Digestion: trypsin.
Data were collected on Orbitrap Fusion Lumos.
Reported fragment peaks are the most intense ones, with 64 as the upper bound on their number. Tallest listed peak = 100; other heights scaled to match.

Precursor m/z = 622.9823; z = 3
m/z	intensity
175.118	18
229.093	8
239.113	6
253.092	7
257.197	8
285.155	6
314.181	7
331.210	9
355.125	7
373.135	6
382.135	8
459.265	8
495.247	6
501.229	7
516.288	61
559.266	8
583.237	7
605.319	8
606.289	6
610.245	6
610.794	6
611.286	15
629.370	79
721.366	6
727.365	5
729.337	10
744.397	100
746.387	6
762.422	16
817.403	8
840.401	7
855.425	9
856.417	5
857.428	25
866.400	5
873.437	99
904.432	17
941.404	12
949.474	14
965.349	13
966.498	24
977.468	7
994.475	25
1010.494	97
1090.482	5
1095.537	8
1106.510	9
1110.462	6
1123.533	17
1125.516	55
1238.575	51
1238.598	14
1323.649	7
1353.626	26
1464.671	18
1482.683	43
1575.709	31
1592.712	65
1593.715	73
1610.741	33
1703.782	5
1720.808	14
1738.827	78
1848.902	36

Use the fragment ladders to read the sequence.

Neutral mass 1865.925 Da (precursor m/z 622.9823, 3+).

Beginning at water plus a proton (19.018), read the y ions from the C-terminus:
y1 175.118: +156.100 = R
y? 331.210: +156.092 = a gap, perhaps R, or G + V
y? 459.265: +128.055 = Q
y? 516.288: +57.023 = G
y? 629.370: +113.082 = L/I
y? 744.397: +115.027 = D
y? 873.437: +129.040 = E
y? 1010.494: +137.057 = H
y? 1125.516: +115.022 = D
y? 1238.598: +113.082 = L/I
y? 1353.626: +115.028 = D
y? 1482.683: +129.057 = E
y? 1610.741: +128.058 = Q
y? 1738.827: +128.086 = K
Gap from the last y ion to MH+: 128.11 = K

b ladder (N-terminus first), start = proton (1.007):
b2 257.197: +256.190 = a mass that would fit K + K
b? 857.428: +600.231 = a gap, not read here
b? 1123.533: +266.105 = a gap, perhaps E + H
b? 1238.575: +115.042 = D

These steps get as far as KKQEDLDHEDLGQ{156.092}R, leaving the gaps open. L stands for leucine or isoleucine, which have the same mass.

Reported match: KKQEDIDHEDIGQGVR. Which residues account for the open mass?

156.092 = GV (calculated 156.090)
The whole peptide comes to 1865.923 Da, against 1865.925 measured.

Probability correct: 0.99
Assigned peaks:
744.397 y7
873.437 y8
1010.494 y9
629.370 y6
1738.827 y15
1593.715 y14-NH3
1592.712 y14-H2O
516.288 y5
1125.516 y10
1238.575 b10
1482.683 y13
1610.741 y14
1575.709 b14-H2O
1353.626 y12
857.428 b7
1464.671 y13-H2O
175.118 y1
1123.533 b9
611.286 y11-NH3^2+
1720.808 y15-H2O
1238.598 y11
855.425 y8-H2O
1106.510 b9-NH3
331.210 y3
257.197 b2
459.265 y4
382.135 DHE internal
1095.537 a9
501.229 KQED internal
977.468 b8-NH3
840.401 b7-NH3
314.181 y3-NH3
355.125 QED-H2O internal
253.092 DH internal
373.135 QED internal
610.794 y11-H2O^2+
285.155 QGV internal
727.365 y7-NH3
856.417 y8-NH3